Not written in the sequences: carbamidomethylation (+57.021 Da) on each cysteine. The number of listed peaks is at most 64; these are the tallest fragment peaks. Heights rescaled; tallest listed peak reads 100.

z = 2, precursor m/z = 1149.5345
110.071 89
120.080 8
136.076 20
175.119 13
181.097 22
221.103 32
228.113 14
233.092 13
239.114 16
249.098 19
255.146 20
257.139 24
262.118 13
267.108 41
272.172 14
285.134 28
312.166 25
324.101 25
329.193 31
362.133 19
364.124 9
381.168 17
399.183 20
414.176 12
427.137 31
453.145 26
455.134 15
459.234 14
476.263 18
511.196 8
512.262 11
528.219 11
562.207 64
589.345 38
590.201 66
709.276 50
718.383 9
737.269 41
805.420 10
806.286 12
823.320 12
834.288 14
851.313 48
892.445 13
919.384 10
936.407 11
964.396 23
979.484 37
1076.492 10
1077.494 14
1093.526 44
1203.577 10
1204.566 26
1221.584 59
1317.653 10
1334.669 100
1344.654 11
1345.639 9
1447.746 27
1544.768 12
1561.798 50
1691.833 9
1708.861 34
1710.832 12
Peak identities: 1334.67 is y12, 110.07 is imm(H), 590.20 is b4, 562.21 is a4, 1221.58 is y11, 709.28 is a5, 1561.80 is y14, 851.31 is b6, 1093.53 is y10, 737.27 is b5, 267.11 is internal EH, 589.35 is y5, 979.48 is y9, 1708.86 is y15, 329.19 is y3, 427.14 is internal CEH, 285.13 is internal HF, 1447.75 is y13, 453.15 is b3, 1204.57 is y11-NH3, 324.10 is b2, 312.17 is y3-NH3, 257.14 is internal HF-CO, 964.40 is b7, 136.08 is imm(Y), 255.15 is y2-NH3, 249.10 is internal EH-H2O, 476.26 is y4, 239.11 is internal EH-CO, 272.17 is y2, 834.29 is b6-NH3, 459.23 is y4-NH3, 175.12 is y1, 892.45 is y8, 262.12 is internal FN, 1544.77 is y14-NH3, 823.32 is a6, 414.18 is internal EHF, 936.41 is a7, 528.22 is internal EHFN, 512.26 is internal HFNI, 805.42 is y7, 1076.49 is y10-NH3, 1317.65 is y12-NH3, 1203.58 is y11-H2O, 1691.83 is y15-NH3, 718.38 is y6, 120.08 is imm(F)
Candidate sequences:
1. YCEHFNILQNSSSELFGPR [near certain, 99%]
Chemical formula: C101H148N28O32S
Calculated mass: 2297.0535 Da
Mass error: +0.4 ppm
Precursor neutral mass: 2297.054 Da

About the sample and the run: Conditions of this sample: run type: standard. Dissociation method: HCD. No biological sample was used; the peptides were synthesised.